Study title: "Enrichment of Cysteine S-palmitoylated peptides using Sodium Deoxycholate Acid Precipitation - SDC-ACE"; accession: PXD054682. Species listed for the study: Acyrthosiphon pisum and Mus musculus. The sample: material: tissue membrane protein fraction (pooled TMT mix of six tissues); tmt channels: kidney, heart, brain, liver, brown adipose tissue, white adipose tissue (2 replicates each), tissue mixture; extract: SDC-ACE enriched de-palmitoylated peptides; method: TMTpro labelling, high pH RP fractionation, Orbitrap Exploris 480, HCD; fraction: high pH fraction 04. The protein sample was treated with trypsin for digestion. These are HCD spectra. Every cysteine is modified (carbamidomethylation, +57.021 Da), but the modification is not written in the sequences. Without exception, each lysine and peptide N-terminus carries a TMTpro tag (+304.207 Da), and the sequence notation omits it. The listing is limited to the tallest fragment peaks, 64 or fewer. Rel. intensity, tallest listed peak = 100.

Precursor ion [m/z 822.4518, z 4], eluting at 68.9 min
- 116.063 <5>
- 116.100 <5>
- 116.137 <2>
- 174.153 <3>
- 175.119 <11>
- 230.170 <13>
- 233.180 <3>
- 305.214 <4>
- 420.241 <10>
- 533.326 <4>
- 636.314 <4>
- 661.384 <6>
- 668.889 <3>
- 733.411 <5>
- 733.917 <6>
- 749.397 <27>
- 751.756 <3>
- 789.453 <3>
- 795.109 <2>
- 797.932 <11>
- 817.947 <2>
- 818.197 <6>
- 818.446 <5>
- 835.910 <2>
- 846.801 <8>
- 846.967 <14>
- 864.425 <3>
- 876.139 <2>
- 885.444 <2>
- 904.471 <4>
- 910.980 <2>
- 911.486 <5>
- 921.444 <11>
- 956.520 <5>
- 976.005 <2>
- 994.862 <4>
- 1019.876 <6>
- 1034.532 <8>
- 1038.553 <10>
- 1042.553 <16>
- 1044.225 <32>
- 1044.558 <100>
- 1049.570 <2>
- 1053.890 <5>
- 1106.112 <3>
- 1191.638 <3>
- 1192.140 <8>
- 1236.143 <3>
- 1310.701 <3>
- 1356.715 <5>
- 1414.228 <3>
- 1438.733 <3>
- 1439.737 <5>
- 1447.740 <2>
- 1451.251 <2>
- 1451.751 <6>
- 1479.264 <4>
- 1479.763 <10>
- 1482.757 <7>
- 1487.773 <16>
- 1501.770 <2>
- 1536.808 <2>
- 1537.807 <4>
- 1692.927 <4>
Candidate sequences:
1) DLQGGEKEEPEKLGDICTSLR, near certain, 99%
Mods: only the fixed ones | Monoisotopic mass: 3285.7696 Da | Precursor error: +2.6 ppm | Intensity explained: 37% | Observed mass: 3285.778 Da
Assigned peaks: 175.119 y1 | 636.314 y5 | 749.397 y6 | 864.425 y7 | 921.444 y8 | 1034.532 y9 | 733.917 y10(2+) | 1692.927 y12 | 846.967 y12(2+) | 911.486 y13(2+) | 976.005 y14(2+) | 795.109 y15(3+) | 876.139 y18(3+) | 956.520 y20(3+) | 420.241 b1 | 533.326 b2 | 661.384 b3 | 904.471 b6 | 668.889 b7(2+) | 733.411 b8(2+) | 797.932 b9(2+) | 910.980 b11(2+) | 751.756 b12(3+) | 789.453 b13(3+) | 846.801 b15(3+) | 817.947 prec-H2O(4+) | 818.197 prec-NH3(4+) | 305.214 intact tag | 818.446 prec-NH3(4+) isotope